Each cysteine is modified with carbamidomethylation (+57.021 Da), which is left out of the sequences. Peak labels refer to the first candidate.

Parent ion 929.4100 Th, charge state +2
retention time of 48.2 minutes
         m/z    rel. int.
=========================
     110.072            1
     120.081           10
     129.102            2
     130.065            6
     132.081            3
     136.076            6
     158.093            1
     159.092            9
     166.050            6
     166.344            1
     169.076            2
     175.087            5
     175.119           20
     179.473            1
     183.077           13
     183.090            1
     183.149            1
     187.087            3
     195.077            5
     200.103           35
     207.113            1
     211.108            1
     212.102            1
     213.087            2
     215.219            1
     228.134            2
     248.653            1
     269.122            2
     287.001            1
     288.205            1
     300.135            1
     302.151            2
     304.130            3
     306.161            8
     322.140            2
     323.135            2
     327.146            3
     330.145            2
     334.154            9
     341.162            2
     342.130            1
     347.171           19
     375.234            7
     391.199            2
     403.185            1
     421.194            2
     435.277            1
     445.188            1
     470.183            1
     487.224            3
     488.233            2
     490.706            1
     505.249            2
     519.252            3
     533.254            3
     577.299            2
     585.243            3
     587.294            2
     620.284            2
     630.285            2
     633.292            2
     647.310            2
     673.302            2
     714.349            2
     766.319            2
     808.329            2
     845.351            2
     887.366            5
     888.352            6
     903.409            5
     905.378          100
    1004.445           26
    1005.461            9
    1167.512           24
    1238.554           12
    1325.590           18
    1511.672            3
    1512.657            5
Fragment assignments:
y1 +R: 175.12
y4 +TQD: 519.25
y6 +CQ(deam): 808.33
y7 +P: 905.38
y8 +V: 1004.45
y9 +Y: 1167.51
y10 +A: 1238.55
y11 +S: 1325.59
y12 +W: 1511.67
b2 +AQ: 200.10
b3 +F: 347.17
b4 +W: 533.25
b5 +S: 620.28
y1-NH3: 158.09
y5-H2O: 630.29
y7-H2O: 887.37
y7-NH3: 888.35
b2-NH3: 183.08
b3-NH3: 330.15
b6-H2O: 673.30
int. SAY-H2O: 304.13
int. FW-CO: 306.16
int. SAY: 322.14
int. FW: 334.15
imm F: 120.08
imm Y: 136.08
imm W: 159.09
Top hit: AQFWSAYVPCQ(deam)TQDR (good, 85%)
Elemental formula: C82H116N22O26S
Share of listed intensity explained: 73%
Bonds covered: 10 of 14
Source protein: Dipeptidase 2 (DPEP2, Q9H4A9)
Protein positions: 129-143
Order not fixed by the main ion series: A1-Q2, C10-Q11, T12-D14

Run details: Sample origin: Homo sapiens. Fragmentation = HCD.